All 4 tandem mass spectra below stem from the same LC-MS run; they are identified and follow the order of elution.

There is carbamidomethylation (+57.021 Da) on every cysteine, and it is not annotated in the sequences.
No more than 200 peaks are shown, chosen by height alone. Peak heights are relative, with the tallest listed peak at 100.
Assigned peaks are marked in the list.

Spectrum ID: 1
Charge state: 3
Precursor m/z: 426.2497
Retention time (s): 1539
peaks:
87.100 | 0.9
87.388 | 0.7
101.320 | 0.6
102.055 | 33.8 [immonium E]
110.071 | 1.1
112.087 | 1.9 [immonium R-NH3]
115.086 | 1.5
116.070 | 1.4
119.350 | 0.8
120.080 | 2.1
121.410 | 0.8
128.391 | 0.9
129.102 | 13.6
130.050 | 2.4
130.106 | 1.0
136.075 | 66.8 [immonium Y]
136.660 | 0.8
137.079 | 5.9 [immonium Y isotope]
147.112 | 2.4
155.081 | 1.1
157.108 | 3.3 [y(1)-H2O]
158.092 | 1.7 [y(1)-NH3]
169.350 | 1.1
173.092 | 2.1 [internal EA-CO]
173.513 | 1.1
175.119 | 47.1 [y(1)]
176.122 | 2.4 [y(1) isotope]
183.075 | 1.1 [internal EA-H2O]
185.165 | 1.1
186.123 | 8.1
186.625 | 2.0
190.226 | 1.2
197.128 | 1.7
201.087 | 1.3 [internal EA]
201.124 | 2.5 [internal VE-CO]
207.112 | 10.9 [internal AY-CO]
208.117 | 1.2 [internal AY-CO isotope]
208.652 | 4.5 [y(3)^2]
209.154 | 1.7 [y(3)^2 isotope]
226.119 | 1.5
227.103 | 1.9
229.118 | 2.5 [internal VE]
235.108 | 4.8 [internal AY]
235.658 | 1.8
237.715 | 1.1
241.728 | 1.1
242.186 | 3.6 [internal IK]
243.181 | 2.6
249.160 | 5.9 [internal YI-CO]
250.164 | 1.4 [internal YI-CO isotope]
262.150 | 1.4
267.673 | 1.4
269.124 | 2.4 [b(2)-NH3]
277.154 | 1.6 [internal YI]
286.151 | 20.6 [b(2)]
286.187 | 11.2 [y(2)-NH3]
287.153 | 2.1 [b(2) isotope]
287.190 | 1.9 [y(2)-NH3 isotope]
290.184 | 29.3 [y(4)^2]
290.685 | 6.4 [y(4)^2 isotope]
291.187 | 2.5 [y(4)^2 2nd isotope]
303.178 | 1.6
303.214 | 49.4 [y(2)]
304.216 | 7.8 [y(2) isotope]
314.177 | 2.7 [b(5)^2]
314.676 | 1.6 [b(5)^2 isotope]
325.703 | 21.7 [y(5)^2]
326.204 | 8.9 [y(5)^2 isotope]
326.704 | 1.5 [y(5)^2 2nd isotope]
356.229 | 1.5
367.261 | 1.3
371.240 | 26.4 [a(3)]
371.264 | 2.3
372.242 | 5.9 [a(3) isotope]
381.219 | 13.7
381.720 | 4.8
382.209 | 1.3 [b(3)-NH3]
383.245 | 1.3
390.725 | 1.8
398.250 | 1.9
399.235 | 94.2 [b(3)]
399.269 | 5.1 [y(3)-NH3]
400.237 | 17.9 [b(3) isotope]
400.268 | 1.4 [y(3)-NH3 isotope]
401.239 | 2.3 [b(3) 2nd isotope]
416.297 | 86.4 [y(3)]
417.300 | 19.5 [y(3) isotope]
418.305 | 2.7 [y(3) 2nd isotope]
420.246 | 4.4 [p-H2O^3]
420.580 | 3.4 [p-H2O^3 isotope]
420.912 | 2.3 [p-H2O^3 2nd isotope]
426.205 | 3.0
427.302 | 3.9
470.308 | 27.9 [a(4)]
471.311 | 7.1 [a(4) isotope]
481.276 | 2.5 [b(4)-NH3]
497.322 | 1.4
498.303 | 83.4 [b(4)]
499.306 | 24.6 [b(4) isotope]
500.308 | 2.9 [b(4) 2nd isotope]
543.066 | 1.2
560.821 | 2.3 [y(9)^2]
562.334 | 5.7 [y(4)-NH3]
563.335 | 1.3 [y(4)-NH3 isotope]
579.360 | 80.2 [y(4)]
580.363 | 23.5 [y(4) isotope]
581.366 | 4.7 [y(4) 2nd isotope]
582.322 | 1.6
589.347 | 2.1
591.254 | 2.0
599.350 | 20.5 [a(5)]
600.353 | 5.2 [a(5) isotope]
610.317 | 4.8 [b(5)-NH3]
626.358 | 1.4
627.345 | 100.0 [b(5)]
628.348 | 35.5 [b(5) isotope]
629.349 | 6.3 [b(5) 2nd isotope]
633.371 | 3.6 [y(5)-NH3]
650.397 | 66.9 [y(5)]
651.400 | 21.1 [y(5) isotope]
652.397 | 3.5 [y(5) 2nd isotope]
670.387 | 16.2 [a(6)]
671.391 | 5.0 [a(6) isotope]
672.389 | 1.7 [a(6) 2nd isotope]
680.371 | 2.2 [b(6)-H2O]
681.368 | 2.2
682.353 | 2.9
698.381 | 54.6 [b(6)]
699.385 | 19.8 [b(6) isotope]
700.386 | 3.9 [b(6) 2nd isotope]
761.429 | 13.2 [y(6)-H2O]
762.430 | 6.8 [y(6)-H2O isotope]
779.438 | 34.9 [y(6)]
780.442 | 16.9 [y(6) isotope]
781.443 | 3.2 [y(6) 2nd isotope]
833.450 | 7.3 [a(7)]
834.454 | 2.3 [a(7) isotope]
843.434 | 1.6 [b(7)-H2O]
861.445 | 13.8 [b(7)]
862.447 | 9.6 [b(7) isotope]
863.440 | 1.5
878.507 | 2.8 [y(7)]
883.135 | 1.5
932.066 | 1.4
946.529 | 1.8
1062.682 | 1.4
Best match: REIVEAYIKR (99%)
Modified residues: none
Precursor error: -2.1 ppm
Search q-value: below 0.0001
Protein: Ribonuclease Y (rny, A0A2M8TSH2)

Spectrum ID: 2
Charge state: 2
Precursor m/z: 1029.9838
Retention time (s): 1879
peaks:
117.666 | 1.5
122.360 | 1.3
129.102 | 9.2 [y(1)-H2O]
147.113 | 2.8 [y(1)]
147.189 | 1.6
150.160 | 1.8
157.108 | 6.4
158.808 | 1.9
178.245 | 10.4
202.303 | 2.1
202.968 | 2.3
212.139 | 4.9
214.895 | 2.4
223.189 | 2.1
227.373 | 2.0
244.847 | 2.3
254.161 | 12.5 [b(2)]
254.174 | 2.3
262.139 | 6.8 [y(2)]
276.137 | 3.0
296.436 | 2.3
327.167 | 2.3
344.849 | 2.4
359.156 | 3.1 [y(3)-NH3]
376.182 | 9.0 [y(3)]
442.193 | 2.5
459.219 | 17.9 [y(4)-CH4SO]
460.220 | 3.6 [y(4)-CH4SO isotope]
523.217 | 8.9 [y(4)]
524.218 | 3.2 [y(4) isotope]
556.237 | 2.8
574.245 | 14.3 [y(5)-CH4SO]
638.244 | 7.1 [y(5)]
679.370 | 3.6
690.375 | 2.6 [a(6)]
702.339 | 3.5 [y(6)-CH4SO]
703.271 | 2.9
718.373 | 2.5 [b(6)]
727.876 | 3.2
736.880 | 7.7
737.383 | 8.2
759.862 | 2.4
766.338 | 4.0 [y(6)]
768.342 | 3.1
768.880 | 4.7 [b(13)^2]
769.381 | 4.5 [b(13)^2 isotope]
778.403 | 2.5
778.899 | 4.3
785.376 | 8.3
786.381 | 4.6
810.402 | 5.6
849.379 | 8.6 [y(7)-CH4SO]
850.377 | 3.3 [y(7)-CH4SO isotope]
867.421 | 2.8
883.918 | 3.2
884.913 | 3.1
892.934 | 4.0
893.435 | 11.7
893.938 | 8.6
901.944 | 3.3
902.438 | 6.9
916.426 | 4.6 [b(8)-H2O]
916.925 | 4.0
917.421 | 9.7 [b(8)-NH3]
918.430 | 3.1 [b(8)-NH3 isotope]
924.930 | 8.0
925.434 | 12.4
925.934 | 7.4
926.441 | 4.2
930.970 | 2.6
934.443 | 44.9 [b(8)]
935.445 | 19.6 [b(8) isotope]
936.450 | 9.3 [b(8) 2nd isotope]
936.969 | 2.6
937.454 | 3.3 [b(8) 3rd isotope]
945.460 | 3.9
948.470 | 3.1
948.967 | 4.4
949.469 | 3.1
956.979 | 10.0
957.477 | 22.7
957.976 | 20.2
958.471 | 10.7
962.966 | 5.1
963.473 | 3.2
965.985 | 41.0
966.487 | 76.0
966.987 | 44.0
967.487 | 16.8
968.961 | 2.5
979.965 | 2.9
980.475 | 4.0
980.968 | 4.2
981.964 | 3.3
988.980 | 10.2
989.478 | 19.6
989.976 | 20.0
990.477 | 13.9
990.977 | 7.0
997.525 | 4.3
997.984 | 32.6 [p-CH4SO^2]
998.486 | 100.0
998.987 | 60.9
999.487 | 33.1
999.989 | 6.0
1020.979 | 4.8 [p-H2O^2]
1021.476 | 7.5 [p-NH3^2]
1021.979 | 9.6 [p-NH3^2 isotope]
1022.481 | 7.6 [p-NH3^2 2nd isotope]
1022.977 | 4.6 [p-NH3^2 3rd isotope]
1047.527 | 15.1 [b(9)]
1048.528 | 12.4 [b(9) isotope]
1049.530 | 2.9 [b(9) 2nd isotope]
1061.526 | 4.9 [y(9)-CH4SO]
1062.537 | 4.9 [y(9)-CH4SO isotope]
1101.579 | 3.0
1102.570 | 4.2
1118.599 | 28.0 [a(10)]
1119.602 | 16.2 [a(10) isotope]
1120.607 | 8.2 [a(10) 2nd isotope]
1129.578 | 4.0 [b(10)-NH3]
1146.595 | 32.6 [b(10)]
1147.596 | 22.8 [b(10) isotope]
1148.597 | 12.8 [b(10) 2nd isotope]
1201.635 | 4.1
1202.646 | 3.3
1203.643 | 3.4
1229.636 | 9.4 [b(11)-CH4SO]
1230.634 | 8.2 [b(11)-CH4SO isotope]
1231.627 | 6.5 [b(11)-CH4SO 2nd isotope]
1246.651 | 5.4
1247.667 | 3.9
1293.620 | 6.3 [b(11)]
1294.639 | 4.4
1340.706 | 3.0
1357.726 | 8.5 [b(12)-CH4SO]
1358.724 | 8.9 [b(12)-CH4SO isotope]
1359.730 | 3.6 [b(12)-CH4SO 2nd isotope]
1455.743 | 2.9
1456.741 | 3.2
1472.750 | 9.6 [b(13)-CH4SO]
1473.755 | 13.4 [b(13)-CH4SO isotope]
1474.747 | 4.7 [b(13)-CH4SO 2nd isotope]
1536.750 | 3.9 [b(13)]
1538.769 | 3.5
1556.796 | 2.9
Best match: RPGLMYTDLVM(+15.99)KDM(+15.99)NDK (99%)
Modified residues: oxidation on M11 and oxidation on M14
Precursor error: -2.6 ppm
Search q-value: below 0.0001

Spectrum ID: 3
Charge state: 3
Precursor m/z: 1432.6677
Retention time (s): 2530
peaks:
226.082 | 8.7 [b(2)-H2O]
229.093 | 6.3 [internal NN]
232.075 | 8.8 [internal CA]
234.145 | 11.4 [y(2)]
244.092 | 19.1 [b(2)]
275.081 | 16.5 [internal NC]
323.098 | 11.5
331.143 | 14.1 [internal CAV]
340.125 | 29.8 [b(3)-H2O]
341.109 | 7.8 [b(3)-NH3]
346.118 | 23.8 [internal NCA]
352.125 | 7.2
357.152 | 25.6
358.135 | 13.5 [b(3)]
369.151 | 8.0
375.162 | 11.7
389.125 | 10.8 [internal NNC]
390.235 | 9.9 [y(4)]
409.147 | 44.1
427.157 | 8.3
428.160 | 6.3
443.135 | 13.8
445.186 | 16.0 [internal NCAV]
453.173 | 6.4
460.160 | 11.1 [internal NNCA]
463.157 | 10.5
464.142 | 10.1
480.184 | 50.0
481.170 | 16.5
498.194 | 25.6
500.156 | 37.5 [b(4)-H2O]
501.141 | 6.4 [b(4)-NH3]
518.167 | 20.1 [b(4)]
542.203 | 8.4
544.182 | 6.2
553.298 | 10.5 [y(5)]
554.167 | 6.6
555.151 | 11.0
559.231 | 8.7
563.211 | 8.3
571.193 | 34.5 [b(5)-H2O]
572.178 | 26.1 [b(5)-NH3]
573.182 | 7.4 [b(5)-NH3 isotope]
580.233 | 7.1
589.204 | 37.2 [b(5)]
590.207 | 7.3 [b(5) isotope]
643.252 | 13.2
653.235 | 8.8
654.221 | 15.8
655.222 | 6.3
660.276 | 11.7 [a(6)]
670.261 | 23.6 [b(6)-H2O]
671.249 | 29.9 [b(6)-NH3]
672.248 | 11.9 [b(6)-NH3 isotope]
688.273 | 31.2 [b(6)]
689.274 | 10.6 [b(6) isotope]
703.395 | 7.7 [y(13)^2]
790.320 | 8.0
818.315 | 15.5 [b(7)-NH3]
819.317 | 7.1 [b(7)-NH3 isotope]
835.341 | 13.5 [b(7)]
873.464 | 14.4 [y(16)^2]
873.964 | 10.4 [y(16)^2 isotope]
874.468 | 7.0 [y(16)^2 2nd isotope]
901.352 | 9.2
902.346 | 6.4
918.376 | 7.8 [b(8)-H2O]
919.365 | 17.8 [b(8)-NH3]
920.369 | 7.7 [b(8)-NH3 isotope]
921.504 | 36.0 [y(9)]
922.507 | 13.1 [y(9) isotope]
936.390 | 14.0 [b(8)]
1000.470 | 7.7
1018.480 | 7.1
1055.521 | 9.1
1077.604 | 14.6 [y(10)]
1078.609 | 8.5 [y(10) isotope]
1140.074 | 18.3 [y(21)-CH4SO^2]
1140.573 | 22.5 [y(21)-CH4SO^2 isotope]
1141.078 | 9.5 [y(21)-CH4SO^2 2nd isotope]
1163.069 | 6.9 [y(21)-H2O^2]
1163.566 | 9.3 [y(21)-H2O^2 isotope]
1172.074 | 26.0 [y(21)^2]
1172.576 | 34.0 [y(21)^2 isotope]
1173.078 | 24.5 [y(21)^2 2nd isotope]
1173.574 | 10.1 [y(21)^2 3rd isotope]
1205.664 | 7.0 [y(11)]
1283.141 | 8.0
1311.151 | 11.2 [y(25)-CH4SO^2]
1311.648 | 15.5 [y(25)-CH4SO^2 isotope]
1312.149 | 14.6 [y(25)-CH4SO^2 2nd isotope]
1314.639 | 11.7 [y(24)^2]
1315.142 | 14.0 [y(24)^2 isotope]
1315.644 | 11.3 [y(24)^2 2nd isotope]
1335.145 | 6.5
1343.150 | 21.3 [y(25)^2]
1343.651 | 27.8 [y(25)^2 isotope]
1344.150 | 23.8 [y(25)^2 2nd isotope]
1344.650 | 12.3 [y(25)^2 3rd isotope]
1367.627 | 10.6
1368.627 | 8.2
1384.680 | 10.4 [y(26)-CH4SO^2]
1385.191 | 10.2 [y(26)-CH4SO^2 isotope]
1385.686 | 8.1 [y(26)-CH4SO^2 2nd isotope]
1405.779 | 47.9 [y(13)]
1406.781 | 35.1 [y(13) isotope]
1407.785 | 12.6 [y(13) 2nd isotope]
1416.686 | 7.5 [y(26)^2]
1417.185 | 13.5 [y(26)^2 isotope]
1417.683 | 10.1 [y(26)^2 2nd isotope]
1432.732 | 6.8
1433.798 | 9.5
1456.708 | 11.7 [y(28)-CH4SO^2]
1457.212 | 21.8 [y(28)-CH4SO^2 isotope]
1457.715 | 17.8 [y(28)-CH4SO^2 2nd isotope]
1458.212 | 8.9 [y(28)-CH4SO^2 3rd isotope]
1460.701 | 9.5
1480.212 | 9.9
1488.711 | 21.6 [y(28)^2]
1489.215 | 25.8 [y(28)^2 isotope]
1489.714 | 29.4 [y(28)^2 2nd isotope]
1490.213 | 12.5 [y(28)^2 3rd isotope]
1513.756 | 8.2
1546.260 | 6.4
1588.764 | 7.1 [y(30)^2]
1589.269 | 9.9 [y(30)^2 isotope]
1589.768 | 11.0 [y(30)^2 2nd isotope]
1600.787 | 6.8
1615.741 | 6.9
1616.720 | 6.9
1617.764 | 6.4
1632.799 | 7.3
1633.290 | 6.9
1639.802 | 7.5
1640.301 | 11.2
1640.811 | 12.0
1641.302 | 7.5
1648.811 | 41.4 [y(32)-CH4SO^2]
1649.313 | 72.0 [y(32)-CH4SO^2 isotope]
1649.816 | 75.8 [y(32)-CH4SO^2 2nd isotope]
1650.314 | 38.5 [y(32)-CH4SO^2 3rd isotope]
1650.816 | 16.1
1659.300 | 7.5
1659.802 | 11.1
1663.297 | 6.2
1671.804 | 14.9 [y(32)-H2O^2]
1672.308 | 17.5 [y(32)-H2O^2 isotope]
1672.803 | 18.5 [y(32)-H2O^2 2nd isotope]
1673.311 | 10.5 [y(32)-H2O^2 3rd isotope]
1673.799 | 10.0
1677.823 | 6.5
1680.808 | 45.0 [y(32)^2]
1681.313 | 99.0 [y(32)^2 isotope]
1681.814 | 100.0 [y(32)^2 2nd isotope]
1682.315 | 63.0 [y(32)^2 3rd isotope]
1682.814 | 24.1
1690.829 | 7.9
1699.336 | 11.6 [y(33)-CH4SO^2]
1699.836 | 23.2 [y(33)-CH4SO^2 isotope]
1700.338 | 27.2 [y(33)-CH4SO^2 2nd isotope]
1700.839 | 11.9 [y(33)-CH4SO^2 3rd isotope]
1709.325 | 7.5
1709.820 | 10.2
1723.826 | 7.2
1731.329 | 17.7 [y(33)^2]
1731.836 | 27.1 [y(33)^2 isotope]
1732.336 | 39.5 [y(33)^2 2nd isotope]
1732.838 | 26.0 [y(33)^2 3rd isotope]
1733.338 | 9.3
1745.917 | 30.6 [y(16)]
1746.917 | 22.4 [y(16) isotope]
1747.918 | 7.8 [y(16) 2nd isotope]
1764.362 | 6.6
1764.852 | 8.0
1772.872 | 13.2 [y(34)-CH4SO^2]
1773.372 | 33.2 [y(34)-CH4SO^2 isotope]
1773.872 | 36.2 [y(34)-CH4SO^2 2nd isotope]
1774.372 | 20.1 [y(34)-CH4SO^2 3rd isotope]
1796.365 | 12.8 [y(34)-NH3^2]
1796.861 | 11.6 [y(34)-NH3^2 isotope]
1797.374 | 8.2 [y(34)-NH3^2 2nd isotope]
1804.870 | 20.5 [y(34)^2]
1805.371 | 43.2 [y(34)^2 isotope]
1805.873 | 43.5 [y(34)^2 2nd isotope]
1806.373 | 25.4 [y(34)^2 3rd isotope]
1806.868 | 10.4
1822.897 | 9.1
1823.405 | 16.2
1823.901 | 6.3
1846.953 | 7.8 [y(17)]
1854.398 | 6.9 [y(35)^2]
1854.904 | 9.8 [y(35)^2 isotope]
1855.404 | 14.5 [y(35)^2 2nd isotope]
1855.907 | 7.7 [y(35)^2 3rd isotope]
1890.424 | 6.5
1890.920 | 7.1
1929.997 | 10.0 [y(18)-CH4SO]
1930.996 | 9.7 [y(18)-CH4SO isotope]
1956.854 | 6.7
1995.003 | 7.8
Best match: ENNCAVFTPSSIGSFGPSTPHDM(+15.99)TPQDTVQRPGTIYGVSK (99%)
Modified residues: oxidation on M23
Precursor error: -2.0 ppm
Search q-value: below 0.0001

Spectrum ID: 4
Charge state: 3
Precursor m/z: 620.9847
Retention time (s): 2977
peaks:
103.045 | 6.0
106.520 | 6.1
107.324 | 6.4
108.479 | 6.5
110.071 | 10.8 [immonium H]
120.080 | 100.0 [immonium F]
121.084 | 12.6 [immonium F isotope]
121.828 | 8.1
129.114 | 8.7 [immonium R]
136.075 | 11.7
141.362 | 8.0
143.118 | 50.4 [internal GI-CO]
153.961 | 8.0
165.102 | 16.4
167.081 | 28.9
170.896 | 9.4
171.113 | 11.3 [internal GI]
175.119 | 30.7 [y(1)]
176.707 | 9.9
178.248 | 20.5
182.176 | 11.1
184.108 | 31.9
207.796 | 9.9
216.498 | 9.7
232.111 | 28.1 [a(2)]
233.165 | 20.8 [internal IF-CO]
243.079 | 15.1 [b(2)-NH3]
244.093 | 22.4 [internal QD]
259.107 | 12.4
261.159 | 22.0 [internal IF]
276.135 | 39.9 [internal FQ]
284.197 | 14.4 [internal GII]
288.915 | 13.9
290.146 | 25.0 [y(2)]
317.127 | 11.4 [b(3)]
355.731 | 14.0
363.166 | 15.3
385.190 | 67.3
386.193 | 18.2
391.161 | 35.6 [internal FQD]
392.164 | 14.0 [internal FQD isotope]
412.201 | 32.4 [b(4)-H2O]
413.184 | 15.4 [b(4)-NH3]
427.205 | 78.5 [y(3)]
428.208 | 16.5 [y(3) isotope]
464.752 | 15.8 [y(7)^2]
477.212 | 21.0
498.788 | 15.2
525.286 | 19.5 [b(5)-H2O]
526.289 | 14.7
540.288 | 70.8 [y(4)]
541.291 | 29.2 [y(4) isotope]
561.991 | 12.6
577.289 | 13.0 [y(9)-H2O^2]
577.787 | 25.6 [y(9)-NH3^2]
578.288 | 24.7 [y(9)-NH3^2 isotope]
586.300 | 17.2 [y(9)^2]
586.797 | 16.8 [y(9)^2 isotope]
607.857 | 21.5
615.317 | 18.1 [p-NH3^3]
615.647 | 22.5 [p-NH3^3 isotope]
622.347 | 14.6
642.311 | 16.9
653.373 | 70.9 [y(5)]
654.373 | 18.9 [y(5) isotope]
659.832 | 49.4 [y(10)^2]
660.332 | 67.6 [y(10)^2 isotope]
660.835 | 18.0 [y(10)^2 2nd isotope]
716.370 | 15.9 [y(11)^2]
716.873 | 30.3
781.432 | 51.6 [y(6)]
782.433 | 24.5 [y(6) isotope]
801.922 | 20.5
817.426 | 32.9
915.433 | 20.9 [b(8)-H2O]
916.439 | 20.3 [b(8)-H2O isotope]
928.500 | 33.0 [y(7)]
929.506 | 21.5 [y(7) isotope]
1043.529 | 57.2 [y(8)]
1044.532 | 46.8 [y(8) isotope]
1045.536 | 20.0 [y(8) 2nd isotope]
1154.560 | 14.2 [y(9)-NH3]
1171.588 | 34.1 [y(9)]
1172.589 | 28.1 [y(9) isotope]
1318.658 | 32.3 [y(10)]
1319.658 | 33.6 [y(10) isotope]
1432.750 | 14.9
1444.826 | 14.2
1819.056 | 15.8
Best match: QMGIIFQDFQLLHDR (99%)
Modified residues: none
Precursor error: -1.6 ppm
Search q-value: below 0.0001

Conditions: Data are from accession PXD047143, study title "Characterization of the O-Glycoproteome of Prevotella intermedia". Sample: Prevotella intermedia ATCC 25611 = DSM 20706. Sample details: strain: ATCC 25611. Proteins were cut into peptides with trypsin. The peptides were measured on Orbitrap Fusion Lumos.